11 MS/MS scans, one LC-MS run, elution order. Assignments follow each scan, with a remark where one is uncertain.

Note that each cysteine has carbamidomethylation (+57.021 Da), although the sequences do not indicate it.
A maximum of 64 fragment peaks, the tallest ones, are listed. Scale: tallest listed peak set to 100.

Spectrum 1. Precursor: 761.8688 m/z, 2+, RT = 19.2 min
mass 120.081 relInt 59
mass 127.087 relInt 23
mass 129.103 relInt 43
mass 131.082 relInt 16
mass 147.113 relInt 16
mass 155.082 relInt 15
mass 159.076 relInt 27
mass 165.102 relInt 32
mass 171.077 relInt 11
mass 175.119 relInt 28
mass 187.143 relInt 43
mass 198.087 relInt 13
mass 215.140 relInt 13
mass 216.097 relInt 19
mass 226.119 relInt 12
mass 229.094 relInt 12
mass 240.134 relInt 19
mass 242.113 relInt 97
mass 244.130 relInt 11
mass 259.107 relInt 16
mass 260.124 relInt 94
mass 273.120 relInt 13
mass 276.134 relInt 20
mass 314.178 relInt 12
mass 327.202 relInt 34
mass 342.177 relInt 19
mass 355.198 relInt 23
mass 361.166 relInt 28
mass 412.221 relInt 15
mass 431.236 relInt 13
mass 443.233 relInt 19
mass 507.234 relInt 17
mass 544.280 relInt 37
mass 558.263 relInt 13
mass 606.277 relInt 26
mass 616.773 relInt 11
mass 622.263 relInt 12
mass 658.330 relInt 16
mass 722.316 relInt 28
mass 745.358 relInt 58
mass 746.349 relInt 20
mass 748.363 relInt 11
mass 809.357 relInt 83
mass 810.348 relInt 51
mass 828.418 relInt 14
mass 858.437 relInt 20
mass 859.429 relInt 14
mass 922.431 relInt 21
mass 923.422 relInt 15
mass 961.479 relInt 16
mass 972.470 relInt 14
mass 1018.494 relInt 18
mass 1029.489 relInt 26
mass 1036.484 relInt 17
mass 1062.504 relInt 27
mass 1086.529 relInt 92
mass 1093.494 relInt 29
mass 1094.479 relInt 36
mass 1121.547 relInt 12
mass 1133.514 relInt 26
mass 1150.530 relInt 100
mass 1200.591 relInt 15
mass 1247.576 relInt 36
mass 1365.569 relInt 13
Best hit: SATIGGNISTNAGGM[Oxidation]R
Reliability: confident, 99%
Matched peaks:
* 1150.530 = y_12
* 242.113 = b_3-H2O
* 260.124 = b_3
* 1086.529 = y_12-CH4SO
* 809.357 = y_8
* 745.358 = y_8-CH4SO
* 175.119 = y_1
* 361.166 = y_3-H2O
* 159.076 = b_2
* 355.198 = b_4-H2O
* 858.437 = y_9-CH4SO
* 342.177 = internal-IGGN
* 443.233 = y_5-CH4SO
* 507.234 = y_5
* 1036.484 = y_10
* 658.330 = y_7-CH4SO
* 131.082 = a_2
* 412.221 = b_5-H2O
* 229.094 = internal-GGN

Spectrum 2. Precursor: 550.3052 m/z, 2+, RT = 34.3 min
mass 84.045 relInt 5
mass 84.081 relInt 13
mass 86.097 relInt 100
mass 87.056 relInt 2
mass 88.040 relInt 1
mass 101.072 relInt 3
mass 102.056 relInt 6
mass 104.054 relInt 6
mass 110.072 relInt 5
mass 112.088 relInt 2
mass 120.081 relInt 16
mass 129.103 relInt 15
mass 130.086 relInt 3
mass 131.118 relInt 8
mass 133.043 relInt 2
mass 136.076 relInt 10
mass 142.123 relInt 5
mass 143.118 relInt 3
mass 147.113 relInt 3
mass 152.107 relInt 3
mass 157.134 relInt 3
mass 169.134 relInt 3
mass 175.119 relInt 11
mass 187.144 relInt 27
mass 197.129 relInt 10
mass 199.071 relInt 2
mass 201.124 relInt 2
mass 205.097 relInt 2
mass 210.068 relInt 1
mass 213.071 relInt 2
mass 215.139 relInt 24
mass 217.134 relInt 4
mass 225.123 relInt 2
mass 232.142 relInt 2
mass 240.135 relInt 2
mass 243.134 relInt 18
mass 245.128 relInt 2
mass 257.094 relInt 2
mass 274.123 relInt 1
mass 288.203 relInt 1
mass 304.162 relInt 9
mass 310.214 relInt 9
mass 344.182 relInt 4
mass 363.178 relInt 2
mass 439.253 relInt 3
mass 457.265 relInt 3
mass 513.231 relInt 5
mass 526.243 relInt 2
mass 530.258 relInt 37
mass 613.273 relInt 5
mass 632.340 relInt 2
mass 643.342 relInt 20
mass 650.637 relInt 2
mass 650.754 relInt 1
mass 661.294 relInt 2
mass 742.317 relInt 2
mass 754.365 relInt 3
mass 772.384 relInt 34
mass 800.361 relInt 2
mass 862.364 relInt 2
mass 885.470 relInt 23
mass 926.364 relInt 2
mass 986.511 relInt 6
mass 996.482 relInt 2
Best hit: LTIEIPEER
Reliability: confident, 99%
Matched peaks:
* 86.097 = imm(L/I)
* 530.258 = y_4
* 772.384 = y_6
* 187.144 = a_2
* 215.139 = b_2
* 885.470 = y_7
* 643.342 = y_5
* 243.134 = internal-IE
* 175.119 = y_1
* 197.129 = b_2-H2O
* 304.162 = y_2
* 310.214 = b_3-H2O
* 102.056 = imm(E)
* 986.511 = y_8
* 513.231 = y_4-NH3
* 84.045 = imm(E-H2O)
* 344.182 = internal-TIE
* 457.265 = b_4
* 439.253 = b_4-H2O
* 225.123 = internal-IE-H2O
* 112.088 = imm(R-NH3)

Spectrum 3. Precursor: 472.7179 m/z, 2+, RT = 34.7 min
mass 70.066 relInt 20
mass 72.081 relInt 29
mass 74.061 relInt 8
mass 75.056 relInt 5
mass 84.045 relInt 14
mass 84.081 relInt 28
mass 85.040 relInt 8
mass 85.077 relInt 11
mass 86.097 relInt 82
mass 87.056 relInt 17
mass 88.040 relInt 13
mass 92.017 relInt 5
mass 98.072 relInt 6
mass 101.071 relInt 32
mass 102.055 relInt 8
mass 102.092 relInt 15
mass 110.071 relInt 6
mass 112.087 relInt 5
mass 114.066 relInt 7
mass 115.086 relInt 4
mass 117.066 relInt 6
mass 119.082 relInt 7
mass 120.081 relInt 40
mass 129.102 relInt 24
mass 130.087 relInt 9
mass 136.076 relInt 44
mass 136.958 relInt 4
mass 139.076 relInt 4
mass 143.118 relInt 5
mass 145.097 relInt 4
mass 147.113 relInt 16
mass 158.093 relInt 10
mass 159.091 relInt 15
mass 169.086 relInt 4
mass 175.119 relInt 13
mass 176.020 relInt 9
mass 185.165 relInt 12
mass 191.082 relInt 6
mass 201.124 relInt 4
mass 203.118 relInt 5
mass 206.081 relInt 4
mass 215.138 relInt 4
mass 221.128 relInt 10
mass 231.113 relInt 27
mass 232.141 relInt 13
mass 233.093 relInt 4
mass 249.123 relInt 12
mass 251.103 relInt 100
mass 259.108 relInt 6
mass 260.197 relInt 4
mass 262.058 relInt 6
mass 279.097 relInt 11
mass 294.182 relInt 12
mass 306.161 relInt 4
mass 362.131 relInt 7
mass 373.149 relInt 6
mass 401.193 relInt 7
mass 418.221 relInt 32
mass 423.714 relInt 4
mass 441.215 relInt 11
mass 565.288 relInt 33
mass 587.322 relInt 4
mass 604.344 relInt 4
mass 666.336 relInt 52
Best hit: DYTFWGR
Reliability: confident, 99%
Matched peaks:
* 251.103 = a_2
* 666.336 = y_5
* 136.076 = imm(Y)
* 120.081 = imm(F)
* 565.288 = y_4
* 418.221 = y_3
* 231.113 = internal-TF-H2O
* 159.091 = imm(W)
* 88.040 = a_1
* 232.141 = y_2
* 175.119 = y_1
* 249.123 = internal-TF
* 279.097 = b_2
* 158.093 = y_1-NH3
* 221.128 = internal-TF-CO
* 74.061 = imm(T)
* 362.131 = b_3-H2O
* 401.193 = y_3-NH3
* 112.087 = imm(R-NH3)

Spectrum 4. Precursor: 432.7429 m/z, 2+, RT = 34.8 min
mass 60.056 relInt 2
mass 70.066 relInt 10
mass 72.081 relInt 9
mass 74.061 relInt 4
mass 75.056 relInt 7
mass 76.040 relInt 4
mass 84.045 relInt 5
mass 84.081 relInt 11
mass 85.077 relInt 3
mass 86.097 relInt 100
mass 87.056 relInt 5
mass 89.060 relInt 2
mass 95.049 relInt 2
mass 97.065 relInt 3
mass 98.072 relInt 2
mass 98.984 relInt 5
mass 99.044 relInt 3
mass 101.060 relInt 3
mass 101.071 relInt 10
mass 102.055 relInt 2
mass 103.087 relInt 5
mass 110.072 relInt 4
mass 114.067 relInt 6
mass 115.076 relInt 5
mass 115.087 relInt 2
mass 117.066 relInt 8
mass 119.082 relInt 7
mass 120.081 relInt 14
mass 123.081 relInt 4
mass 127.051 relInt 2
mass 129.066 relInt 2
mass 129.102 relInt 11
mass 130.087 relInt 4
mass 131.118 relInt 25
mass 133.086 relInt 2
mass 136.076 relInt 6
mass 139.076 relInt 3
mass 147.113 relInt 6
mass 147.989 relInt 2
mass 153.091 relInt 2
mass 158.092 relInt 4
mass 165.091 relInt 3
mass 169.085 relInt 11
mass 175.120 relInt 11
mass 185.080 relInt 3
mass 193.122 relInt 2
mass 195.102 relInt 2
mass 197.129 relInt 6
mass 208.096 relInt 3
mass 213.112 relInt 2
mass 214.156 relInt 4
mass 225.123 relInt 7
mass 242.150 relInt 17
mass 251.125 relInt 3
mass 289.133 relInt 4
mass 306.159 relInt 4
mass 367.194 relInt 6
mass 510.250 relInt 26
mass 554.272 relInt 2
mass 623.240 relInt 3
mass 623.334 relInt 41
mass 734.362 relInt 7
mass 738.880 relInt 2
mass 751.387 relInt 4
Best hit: LQIGFMR
Reliability: probable, 95%
Matched peaks:
* 86.097 = imm(L/I)
* 623.334 = y_5
* 510.250 = y_4
* 242.150 = b_2
* 120.081 = imm(F)
* 175.120 = y_1
* 101.071 = imm(Q)
* 734.362 = y_6-NH3
* 225.123 = b_2-NH3
* 84.045 = imm(Q-NH3)
* 751.387 = y_6
* 158.092 = y_1-NH3
* 289.133 = y_2-NH3
* 306.159 = y_2
* 214.156 = a_2

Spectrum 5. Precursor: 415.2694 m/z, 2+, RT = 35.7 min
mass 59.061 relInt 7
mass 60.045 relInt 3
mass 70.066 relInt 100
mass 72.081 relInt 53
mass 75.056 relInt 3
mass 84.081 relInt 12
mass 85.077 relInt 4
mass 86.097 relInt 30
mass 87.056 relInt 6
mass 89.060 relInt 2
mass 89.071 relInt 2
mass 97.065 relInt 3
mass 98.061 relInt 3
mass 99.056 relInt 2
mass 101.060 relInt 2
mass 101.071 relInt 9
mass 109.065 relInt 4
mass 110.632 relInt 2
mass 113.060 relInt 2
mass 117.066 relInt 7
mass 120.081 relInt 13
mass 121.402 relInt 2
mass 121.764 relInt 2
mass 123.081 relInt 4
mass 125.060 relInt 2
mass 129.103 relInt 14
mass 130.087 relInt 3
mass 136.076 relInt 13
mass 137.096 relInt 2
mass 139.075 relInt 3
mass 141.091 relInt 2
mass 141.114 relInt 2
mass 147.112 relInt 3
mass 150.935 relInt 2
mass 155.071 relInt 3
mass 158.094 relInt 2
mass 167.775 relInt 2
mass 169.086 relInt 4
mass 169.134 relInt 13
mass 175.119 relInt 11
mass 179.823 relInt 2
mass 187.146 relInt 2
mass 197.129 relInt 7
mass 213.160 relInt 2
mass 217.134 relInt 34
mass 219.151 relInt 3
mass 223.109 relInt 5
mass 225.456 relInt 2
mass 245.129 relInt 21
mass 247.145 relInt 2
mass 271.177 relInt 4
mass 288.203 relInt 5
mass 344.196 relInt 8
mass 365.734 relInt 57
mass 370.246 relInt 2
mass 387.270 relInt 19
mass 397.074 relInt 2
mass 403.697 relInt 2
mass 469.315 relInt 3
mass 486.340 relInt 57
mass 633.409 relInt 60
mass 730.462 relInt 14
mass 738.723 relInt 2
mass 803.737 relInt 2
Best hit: VPFVVLR
Reliability: confident, 99%
Matched peaks:
* 70.066 = imm(P)
* 633.409 = y_5
* 365.734 = y_6++
* 486.340 = y_4
* 72.081 = imm(V)
* 217.134 = internal-PF-CO
* 86.097 = imm(L/I)
* 245.129 = internal-PF
* 387.270 = y_3
* 730.462 = y_6
* 169.134 = a_2
* 120.081 = imm(F)
* 175.119 = y_1
* 344.196 = b_3
* 197.129 = b_2
* 288.203 = y_2
* 271.177 = y_2-NH3
* 219.151 = internal-FV-CO
* 469.315 = y_4-NH3
* 370.246 = y_3-NH3
* 213.160 = internal-VL
* 247.145 = internal-FV
* 158.094 = y_1-NH3

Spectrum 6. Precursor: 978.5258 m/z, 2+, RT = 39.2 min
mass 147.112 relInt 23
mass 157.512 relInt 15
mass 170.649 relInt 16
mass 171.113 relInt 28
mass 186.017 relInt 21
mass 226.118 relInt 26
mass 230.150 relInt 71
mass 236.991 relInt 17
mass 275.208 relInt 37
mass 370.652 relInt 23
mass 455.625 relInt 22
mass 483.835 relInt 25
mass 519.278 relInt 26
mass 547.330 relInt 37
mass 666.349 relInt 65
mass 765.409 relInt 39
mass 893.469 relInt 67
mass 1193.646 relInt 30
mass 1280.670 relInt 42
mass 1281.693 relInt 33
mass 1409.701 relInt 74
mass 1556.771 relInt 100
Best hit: AVTKFESDVTIVFEDKK
Reliability: confident, 99%
Matched peaks:
* 1556.771 = y_13
* 1409.701 = y_12
* 230.150 = internal-TK
* 893.469 = y_15++
* 666.349 = y_5
* 1280.670 = y_11
* 765.409 = y_6
* 275.208 = y_2
* 547.330 = b_5
* 1193.646 = y_10
* 171.113 = b_2
* 519.278 = y_4
* 147.112 = y_1

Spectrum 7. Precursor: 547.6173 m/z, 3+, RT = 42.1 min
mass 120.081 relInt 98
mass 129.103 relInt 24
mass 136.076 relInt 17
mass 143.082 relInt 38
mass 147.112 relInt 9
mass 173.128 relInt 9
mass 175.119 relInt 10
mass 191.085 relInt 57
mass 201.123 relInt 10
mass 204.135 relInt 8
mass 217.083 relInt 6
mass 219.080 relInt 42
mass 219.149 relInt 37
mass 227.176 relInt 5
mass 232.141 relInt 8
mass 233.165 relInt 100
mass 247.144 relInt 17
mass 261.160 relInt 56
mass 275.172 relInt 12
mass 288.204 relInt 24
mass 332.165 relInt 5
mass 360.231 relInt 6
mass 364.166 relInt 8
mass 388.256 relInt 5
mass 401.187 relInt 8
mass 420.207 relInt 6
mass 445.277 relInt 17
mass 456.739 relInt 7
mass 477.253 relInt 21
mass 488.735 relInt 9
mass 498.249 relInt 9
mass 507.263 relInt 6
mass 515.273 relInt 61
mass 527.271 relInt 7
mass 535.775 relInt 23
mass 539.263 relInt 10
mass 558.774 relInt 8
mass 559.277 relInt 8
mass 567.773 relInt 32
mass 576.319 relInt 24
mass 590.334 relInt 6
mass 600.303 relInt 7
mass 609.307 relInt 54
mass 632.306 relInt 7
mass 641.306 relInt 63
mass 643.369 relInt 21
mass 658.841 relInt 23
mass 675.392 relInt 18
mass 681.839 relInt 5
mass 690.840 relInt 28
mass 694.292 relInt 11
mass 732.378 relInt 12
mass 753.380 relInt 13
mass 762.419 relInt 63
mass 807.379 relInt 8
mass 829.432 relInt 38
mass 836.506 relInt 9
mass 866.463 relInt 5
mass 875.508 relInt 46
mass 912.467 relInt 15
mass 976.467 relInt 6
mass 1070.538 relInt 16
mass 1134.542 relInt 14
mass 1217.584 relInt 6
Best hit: LFVFGTM[Oxidation]GEKPWGR
Reliability: confident, 99%
Matched peaks:
* 233.165 = a_2
* 120.081 = imm(F)
* 641.306 = y_11++
* 515.273 = y_4
* 261.160 = b_2
* 609.307 = y_11-CH4SO++
* 829.432 = y_7
* 219.149 = internal-FV-CO
* 567.773 = y_10++
* 690.840 = y_12++
* 658.841 = y_12-CH4SO++
* 535.775 = y_10-CH4SO++
* 643.369 = y_5
* 247.144 = internal-FV
* 1070.538 = y_10-CH4SO
* 912.467 = y_8-CH4SO
* 1134.542 = y_10
* 539.263 = y_9++
* 175.119 = y_1
* 488.735 = y_8++
* 498.249 = y_4-NH3
* 232.141 = y_2
* 559.277 = y_10-H2O++ isotope
* 558.774 = y_10-H2O++
* 456.739 = y_8-CH4SO++
* 632.306 = y_11-H2O++
* 507.263 = y_9-CH4SO++
* 976.467 = y_8
* 360.231 = b_3
* 681.839 = y_12-H2O++
Probable co-eluting peptide: SMLSVMGLGAK (2+), giving y_1 147.112, b_2 219.080, y_3 275.172, b_3 332.165, y_4 388.256, y_5 445.277, y_6 576.319, y_8 762.419, y_9 875.508

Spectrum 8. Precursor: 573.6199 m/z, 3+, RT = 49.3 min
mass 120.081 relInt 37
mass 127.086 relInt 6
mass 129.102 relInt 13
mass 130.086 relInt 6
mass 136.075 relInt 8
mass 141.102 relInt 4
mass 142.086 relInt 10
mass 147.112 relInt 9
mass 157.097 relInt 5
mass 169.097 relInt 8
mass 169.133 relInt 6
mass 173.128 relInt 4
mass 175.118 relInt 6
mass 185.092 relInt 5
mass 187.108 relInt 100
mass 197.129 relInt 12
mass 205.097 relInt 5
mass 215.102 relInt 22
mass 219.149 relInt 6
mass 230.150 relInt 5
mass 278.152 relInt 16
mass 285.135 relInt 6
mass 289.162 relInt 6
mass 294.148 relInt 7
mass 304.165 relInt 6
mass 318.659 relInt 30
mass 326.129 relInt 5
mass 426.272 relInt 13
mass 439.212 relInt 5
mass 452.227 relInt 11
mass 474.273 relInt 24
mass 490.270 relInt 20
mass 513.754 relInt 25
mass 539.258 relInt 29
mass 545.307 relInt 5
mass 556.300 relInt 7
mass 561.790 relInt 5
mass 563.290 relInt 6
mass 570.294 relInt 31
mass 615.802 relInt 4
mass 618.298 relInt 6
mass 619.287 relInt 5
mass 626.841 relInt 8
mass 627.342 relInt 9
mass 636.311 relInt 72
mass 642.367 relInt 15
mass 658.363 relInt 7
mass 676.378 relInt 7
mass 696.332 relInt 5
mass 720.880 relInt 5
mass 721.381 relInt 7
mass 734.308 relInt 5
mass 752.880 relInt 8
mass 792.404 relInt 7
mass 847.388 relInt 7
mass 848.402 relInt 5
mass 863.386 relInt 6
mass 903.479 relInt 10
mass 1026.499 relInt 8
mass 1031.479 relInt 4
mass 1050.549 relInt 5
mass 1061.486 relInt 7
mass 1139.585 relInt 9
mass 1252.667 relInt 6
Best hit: DVIGM[Oxidation]HFFNPAPVMK
Reliability: confident, 99%
Matched peaks:
* 187.108 = a_2
* 120.081 = imm(F)
* 474.273 = y_4
* 215.102 = b_2
* 278.152 = y_2
* 642.367 = y_6
* 129.102 = y_1-H2O
* 903.479 = y_8
* 147.112 = y_1
* 752.880 = y_13++
* 130.086 = y_1-NH3
* 1050.549 = y_9
* 696.332 = y_12++
* 545.307 = y_5

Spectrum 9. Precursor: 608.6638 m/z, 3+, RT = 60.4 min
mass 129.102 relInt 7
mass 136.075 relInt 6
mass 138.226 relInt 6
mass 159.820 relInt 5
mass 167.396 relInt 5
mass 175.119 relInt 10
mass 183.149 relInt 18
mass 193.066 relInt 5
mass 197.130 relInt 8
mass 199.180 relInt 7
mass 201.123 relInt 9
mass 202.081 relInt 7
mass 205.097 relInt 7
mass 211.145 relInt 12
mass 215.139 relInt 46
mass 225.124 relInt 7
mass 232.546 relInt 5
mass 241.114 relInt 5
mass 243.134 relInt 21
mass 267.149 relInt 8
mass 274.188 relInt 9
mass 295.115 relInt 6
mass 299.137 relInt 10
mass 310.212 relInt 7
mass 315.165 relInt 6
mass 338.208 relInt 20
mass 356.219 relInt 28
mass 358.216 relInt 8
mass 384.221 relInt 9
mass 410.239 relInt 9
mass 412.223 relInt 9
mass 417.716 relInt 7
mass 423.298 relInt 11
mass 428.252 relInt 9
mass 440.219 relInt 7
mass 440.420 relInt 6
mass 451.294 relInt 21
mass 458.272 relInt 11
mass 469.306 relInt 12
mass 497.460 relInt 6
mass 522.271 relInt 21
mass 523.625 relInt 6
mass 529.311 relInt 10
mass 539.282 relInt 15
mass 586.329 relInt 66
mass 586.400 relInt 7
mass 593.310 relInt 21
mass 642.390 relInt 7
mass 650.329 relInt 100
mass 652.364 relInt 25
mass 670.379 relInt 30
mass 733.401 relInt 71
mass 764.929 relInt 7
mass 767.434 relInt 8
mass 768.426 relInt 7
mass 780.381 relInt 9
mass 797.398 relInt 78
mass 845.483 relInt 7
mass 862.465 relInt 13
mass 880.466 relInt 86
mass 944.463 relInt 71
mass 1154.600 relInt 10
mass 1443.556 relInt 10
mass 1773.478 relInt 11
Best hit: EILLSNPLFFGATM[Oxidation]VR
Reliability: confident, 99%
Matched peaks:
* 650.329 = y_6
* 880.466 = y_8-CH4SO
* 797.398 = y_7
* 733.401 = y_7-CH4SO
* 944.463 = y_8
* 586.329 = y_6-CH4SO
* 215.139 = a_2
* 670.379 = b_6
* 356.219 = b_3
* 652.364 = b_6-H2O
* 522.271 = y_4
* 243.134 = b_2
* 451.294 = b_4-H2O
* 593.310 = y_5
* 338.208 = b_3-H2O
* 183.149 = internal-PL-CO
* 469.306 = b_4
* 211.145 = internal-PL
* 458.272 = y_4-CH4SO
* 175.119 = y_1
* 1154.600 = y_10
* 299.137 = internal-SNP
* 529.311 = y_5-CH4SO
* 780.381 = y_7-NH3
* 201.123 = internal-LS
* 274.188 = y_2
* 428.252 = internal-LLSN
* 767.434 = b_7
* 358.216 = internal-PLF
* 205.097 = internal-FG
* 202.081 = internal-SN
* 225.124 = b_2-H2O
* 315.165 = internal-LSN

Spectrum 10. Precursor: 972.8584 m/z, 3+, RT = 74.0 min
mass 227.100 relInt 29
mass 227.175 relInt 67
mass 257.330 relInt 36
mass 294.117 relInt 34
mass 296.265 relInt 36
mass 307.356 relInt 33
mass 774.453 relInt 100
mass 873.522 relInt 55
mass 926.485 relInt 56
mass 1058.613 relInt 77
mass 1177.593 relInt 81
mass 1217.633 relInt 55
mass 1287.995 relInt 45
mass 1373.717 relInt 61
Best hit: IIVAYNMDKEPVTAAELNAVGAMAALLK
Reliability: possible, 60%
Matched peaks:
* 774.453 = y_8
* 1177.593 = b_10
* 227.175 = b_2
* 1373.717 = b_12
* 873.522 = y_9
* 227.100 = internal-EP

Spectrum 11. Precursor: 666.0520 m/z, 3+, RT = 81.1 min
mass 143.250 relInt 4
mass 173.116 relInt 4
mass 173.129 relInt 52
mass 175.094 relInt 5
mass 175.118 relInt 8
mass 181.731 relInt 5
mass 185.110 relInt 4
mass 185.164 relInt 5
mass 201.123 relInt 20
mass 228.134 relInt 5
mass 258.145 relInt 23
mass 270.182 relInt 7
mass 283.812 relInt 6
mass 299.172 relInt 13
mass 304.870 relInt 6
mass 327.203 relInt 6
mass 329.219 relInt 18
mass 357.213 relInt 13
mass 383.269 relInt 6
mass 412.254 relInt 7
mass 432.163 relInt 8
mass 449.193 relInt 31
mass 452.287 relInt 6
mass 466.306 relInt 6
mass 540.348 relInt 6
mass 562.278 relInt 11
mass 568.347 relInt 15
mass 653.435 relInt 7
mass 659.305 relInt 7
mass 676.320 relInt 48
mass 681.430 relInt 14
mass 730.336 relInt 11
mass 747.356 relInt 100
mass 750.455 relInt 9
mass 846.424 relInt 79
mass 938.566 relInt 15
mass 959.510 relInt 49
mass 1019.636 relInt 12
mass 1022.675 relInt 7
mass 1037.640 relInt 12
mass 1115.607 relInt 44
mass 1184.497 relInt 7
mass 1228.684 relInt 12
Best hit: SIGVIGLGAIGVLVANICNR
Reliability: confident, 99%
Matched peaks:
* 747.356 = y_6
* 846.424 = y_7
* 173.129 = a_2
* 959.510 = y_8
* 676.320 = y_5
* 1115.607 = y_10
* 449.193 = y_3
* 258.145 = b_3
* 201.123 = b_2
* 329.219 = a_4
* 938.566 = b_11
* 299.172 = internal-ANI
* 357.213 = b_4
* 1037.640 = b_12
* 1228.684 = y_11
* 562.278 = y_4
* 730.336 = y_6-NH3
* 750.455 = b_9-H2O
* 432.163 = y_3-NH3
* 175.118 = y_1
* 270.182 = internal-IGV
* 452.287 = b_5-H2O
* 327.203 = internal-GVIG
* 228.134 = internal-NI

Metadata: Organisms in this study: Anaerostipes caccae and Pseudoramibacter alactolyticus. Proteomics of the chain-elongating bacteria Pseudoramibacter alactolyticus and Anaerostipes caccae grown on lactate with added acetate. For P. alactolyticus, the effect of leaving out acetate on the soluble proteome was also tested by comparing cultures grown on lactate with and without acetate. The sample: material: cells; time: mid-exponential phase. Protein digestion was performed with trypsin. Instrument: Q Exactive, HCD.